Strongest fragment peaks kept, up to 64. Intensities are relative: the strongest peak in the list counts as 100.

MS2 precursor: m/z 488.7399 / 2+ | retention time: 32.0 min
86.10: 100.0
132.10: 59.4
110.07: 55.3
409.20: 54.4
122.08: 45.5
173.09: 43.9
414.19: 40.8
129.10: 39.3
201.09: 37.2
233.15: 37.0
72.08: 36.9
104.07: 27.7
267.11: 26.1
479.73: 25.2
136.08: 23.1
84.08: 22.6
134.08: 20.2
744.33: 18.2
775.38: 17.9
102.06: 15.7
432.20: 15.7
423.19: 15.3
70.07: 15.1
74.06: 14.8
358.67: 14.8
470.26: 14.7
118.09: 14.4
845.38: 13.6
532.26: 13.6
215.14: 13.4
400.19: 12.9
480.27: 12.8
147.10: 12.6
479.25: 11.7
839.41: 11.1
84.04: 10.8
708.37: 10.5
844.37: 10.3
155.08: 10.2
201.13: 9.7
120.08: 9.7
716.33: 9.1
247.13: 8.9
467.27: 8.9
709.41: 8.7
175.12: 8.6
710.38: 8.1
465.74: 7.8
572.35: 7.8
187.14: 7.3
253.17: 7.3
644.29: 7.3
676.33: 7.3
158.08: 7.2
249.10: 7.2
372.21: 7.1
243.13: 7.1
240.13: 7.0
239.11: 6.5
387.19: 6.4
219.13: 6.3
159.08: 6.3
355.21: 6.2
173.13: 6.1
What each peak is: T immonium 74.06, E-18 immonium 84.04, K-17 immonium 84.08, L/I immonium 86.10, E immonium 102.06, H immonium 110.07, y(1) 132.10, Y immonium 136.08, y(2)-18 215.14, y(2) 233.15, a(2) 239.11, b(2)-18 249.10, b(2) 267.11, EKE internal 387.19, b(7)-18^2 414.19, b(7)^2 423.19, parent-18^2 479.73, y(6) 710.38, a(6) 716.33, b(6) 744.33, y(7) 839.41, b(7) 845.38
Best hit: HEKEGYTI
Conf.: 95%
Mods: none
Elemental formula: C43H65N11O15
Theoretical neutral mass: 975.4662 Da
Matched intensity: 46%
Bonds covered: 4 of 7
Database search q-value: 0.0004
Protein's organism: Homo sapiens

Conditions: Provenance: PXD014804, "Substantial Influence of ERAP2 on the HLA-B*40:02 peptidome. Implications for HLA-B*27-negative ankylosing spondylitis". Organism of origin: Homo sapiens. Sample details: strain: HMy2.C1R transfected with HLA-B*40:02; material: B lymphoblastoid cells; extract: HLA class I-bound peptides (W6/32 immunoaffinity, acid elution). The samples were not digested with a protease. Run on Q Exactive, fragmented with HCD.